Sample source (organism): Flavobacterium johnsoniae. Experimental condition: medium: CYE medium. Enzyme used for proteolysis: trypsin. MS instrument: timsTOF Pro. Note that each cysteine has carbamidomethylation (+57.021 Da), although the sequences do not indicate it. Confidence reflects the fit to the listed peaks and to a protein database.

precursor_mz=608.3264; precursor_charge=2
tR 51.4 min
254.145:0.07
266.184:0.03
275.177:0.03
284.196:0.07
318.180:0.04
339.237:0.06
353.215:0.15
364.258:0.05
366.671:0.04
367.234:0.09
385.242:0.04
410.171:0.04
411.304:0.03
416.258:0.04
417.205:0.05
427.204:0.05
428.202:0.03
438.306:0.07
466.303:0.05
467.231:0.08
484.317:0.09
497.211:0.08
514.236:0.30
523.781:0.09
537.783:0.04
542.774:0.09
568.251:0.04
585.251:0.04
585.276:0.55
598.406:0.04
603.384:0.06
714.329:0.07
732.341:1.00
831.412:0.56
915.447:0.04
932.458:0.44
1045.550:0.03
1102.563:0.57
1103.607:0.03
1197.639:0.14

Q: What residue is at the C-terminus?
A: Arginine, written R.

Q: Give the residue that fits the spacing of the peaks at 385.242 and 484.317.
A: The observed gap, 99.075, agrees with the residue mass of valine (V), 99.068.

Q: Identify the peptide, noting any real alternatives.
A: IGLTVFASHDR (99%)

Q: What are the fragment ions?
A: 427.204 -> y3; 514.236 -> y4; 585.276 -> y5; 732.341 -> y6; 366.671 -> y6++; 831.412 -> y7; 932.458 -> y8; 1045.550 -> y9; 1102.563 -> y10; 284.196 -> b3; 385.242 -> b4; 484.317 -> b5; 497.211 -> y4-NH3; 568.251 -> y5-NH3; 714.329 -> y6-H2O; 542.774 -> y10-H2O++; 266.184 -> b3-H2O; 367.234 -> b4-H2O; 466.303 -> b5-H2O; 318.180 -> int VFA